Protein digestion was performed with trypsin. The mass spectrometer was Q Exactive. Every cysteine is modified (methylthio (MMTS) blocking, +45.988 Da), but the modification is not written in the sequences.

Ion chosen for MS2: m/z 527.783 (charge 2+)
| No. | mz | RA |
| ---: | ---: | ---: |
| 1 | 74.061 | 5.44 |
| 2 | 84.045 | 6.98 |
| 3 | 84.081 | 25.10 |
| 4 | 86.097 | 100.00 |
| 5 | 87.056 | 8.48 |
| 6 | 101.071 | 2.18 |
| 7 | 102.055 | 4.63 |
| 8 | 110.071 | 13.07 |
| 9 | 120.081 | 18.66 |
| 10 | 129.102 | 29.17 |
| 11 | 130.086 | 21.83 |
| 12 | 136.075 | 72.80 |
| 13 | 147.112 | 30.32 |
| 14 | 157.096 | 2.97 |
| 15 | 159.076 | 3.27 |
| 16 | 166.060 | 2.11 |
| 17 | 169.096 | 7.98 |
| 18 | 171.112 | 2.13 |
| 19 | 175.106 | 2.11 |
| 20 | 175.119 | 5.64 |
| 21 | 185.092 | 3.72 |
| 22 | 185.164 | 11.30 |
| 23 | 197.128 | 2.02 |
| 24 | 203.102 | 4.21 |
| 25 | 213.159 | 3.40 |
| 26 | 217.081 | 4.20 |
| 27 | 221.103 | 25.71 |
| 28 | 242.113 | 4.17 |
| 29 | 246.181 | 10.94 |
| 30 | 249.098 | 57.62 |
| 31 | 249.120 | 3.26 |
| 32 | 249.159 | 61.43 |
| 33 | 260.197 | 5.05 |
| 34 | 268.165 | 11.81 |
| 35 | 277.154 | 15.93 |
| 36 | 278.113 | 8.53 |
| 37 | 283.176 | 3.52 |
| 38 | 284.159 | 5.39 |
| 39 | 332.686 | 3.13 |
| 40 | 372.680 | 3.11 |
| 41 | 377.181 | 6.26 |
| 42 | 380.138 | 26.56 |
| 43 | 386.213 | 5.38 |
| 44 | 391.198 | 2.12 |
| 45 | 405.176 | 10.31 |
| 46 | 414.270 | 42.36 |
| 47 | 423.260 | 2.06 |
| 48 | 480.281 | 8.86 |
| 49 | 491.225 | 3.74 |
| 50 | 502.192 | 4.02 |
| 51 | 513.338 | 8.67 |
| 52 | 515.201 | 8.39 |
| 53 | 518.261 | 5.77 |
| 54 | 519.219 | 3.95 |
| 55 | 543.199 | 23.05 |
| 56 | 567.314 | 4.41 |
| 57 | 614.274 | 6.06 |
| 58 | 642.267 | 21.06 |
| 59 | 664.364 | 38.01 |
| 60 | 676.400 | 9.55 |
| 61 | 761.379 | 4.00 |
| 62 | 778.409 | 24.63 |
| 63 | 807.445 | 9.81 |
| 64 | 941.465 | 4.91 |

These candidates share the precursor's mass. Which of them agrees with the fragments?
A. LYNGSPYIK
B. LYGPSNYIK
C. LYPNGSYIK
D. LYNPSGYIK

Answer: D (LYNPSGYIK). The number of matched b and y ions is 9 for A, 7 for B, 8 for C and 12 for D.

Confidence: confident
What each peak is: 84.081 imm(K-17) | 86.097 imm(L/I) | 87.056 imm(N) | 129.102 y1-18 | 130.086 y1-17 | 136.075 imm(Y) | 147.112 y1 | 157.096 int PS-28 | 185.092 int PS | 242.113 int PSG | 249.159 a2 | 260.197 y2 | 277.154 b2 | 278.113 int YN | 284.159 y5^2 | 332.686 y6^2 | 391.198 b3 | 405.176 int PSGY | 423.260 y3 | 480.281 y4 | 518.261 int PSGYI | 567.314 y5 | 664.364 y6 | 761.379 y7-17 | 778.409 y7 | 941.465 y8